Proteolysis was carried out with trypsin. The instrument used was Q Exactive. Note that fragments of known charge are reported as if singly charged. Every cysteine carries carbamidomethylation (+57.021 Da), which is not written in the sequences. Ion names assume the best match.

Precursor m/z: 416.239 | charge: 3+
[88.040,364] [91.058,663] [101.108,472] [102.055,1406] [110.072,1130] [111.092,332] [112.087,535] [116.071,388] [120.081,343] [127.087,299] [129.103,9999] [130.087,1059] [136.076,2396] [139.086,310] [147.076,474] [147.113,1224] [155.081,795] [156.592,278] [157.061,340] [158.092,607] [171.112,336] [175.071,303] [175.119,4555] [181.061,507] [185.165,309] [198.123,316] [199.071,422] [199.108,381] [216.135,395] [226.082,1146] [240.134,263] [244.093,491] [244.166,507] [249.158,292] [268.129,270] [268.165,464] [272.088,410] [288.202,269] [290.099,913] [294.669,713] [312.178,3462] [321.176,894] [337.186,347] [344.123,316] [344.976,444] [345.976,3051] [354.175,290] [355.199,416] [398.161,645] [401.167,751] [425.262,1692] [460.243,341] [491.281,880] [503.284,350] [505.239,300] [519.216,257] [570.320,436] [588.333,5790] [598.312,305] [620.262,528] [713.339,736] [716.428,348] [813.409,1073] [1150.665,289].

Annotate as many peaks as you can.
y1	147.113
y3	321.176
y5	491.281
y6	588.333
y6++	294.669
y7	716.428
b2	216.135
y1-H2O	129.103
y1-NH3	130.087
y6-H2O	570.320
b2-H2O	198.123
b2-NH3	199.108
b4-NH3	401.167
a1	101.108
int PGL	268.165
int SSD-H2O	272.088
int SSD	290.099
int PGLS	355.199
imm D	88.040

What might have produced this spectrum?
1. KSSDIKPGLSSK (0.99)

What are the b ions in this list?
b2.

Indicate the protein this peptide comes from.
Nuclear FMR1 interacting protein 2 (Nufip2, D3ZC82), residues 301 to 312.

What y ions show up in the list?
y1, y3, y5, y6 and y7.

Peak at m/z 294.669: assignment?
At m/z 294.669: y6++, corresponding to the last 6 residues (PGLSSK), charge 2+.